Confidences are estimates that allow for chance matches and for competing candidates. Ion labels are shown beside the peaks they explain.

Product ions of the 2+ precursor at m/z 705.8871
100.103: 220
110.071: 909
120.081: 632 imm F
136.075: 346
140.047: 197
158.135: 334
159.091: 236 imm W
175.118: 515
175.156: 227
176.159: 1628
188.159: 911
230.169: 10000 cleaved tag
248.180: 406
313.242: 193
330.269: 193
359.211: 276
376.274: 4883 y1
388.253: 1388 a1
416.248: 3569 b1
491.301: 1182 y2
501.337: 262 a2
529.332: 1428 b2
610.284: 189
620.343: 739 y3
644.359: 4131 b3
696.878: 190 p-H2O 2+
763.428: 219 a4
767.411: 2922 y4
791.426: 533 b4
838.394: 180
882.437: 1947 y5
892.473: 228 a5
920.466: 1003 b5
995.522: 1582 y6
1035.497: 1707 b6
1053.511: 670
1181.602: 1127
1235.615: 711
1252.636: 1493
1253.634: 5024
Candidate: [+229.1629]-WIDFEDK[+229.1629]
Confidence: firm
PTMs: a TMT 6/10/11-plex tag on the N-terminus and a TMT 6/10/11-plex tag on K7
Calculated mass: 1409.7597 Da
Precursor mass error: -0.0 ppm
Cleavages seen: 6 of 6
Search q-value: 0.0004
Organism: Nematostella vectensis
Precursor neutral mass: 1409.760 Da
Order not shown by the fragments: none

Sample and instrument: Species of origin: Nematostella vectensis. Conditions of this sample: material: decellularized mesoglea (extracellular matrix). Digestion was done with trypsin. Mass spectrometer: Q Exactive.